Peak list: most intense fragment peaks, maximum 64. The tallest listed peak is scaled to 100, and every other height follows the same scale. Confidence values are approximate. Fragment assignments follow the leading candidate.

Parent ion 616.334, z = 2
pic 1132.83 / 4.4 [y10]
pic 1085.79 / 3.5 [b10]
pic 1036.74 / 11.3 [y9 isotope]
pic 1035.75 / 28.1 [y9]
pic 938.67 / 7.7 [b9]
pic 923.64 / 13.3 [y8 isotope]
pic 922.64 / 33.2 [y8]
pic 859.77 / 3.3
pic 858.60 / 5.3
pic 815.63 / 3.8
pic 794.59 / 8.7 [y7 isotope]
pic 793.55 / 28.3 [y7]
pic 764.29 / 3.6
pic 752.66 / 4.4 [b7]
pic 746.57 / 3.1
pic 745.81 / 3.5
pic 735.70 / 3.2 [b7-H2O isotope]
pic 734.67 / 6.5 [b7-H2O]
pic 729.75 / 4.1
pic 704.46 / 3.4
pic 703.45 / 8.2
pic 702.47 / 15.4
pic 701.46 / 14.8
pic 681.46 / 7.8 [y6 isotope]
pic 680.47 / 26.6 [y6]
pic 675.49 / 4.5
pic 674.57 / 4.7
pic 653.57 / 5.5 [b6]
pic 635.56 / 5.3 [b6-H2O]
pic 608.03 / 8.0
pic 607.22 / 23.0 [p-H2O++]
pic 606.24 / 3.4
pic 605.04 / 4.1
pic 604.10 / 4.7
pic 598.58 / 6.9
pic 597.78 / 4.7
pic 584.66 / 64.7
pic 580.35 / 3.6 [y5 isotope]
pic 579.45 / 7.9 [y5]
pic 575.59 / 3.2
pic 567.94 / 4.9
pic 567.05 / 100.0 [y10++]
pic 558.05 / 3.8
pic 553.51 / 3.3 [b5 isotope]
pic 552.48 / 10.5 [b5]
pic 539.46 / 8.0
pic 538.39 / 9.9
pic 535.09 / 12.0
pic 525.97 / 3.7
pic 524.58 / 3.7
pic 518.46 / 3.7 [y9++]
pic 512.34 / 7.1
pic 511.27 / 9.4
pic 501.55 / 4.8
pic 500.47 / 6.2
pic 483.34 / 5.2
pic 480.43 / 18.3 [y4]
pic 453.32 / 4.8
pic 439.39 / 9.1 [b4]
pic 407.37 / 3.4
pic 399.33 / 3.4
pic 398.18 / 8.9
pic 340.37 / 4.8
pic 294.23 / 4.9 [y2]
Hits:
* VPIEITVGEM[Oxidation]K [99%]
Calculated monoisotopic mass: 1230.6530 Da; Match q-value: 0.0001; Observed mass: 1230.653 Da; Stretches of unproven order: G8-E9

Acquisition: Species sampled: Selaginella moellendorffii. Digest: trypsin. The measurements were made on Orbitrap Fusion Lumos. Fragment tolerance: 0.5 m/z.